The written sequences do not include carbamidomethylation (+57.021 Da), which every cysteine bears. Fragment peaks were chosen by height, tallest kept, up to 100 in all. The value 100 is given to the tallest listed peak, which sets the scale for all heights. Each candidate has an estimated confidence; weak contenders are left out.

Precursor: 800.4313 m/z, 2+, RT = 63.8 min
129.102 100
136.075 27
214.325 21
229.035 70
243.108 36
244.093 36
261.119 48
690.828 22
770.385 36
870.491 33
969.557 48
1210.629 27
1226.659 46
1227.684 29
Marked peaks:
261.12 y(2)
870.49 b(8)
969.56 b(9)
1226.66 b(11)
243.11 y(2)-H2O
244.09 y(2)-NH3
Candidates:
1. KIIEGTEVVQEIQN - high
Mods: none
Molecular formula: C69H118N18O25
Precursor mass error: -2.2 ppm
Matched intensity: 43%
Bond coverage: 4 of 13
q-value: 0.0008
Protein match: Phosphoinositide 3-kinase regulatory subunit 4 (PIK3R4, Q99570)
Position in protein: 1293-1306
Stretches of unproven order: K1-V8, Q10-E11, Q13-N14

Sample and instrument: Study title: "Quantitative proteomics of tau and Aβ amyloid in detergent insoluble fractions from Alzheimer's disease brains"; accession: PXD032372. The sample comes from Homo sapiens. Sample details: material: frontal cortex; clinical group: Alzheimer's disease. Digestion was done with Lys-N. Acquired on Orbitrap Eclipse with HCD.